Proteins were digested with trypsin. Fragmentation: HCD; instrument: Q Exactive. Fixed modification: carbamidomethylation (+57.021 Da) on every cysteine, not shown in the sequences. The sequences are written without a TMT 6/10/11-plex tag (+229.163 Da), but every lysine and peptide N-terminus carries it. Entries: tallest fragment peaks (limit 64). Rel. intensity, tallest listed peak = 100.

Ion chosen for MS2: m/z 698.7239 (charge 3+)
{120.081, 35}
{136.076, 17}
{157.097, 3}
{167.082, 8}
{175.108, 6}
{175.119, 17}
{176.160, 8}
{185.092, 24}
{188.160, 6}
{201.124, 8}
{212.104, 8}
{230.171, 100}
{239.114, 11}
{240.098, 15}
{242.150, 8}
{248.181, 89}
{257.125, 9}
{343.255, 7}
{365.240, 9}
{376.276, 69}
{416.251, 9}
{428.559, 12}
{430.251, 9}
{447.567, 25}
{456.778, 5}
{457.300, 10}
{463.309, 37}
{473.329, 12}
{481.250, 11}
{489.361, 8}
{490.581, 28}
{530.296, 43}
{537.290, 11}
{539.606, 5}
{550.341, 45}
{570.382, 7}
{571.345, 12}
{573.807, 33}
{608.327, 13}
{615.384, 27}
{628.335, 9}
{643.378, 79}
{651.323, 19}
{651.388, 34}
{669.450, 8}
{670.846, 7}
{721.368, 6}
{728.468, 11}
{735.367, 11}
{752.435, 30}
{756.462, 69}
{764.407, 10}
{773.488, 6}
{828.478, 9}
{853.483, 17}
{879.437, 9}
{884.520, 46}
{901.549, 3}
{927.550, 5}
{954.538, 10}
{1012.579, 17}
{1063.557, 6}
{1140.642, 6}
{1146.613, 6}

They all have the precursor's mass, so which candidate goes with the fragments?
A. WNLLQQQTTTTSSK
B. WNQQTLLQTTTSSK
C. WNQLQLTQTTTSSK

A - WNLLQQQTTTTSSK.

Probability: 0.99
Assigned peaks:
* 230.171 = whole tag
* 643.378 = b(3)
* 376.276 = y(1)
* 756.462 = b(4)
* 884.520 = b(5)
* 550.341 = y(3)
* 530.296 = b(2)
* 463.309 = y(2)
* 651.388 = y(4)
* 752.435 = y(5)
* 615.384 = a(3)
* 853.483 = y(6)
* 1012.579 = b(6)
* 728.468 = a(4)
* 954.538 = y(7)
* 416.251 = b(1)
* 257.125 = internal QQ
* 242.150 = internal LQ
* 1140.642 = b(7)